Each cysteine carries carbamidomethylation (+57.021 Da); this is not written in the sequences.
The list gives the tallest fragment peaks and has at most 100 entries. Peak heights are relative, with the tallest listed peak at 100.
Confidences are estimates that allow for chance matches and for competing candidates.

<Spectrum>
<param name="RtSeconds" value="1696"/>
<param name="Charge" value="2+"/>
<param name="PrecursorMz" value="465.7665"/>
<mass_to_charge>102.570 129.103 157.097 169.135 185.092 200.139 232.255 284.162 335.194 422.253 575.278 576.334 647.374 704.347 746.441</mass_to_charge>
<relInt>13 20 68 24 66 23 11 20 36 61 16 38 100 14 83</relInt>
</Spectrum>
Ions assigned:
* 647.374 = y6
* 746.441 = y7
* 157.097 = a2
* 185.092 = b2
* 422.253 = y8^2
* 576.334 = y5
* 335.194 = y3
* 129.103 = y1-18
* 284.162 = b3
Best candidate: SPVAIQSTK
Probability: 99%
Calculated monoisotopic mass: 929.5182 Da | Intensity explained: 83% | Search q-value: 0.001 | Source protein: Delta(3,5)-Delta(2,4)-dienoyl-CoA isomerase, mitochondrial (BV898_01299, A0A1W0XB33) | Precursor neutral mass: 929.518 Da

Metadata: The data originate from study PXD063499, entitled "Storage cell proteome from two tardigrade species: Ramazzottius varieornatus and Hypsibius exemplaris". The study covers Ramazzottius varieornatus and Hypsibius exemplaris. The sample: material: storage cells; treatment: starved 48 h. Protein cleavage by trypsin. The spectra come from Orbitrap Exploris 480, and fragmentation was by HCD.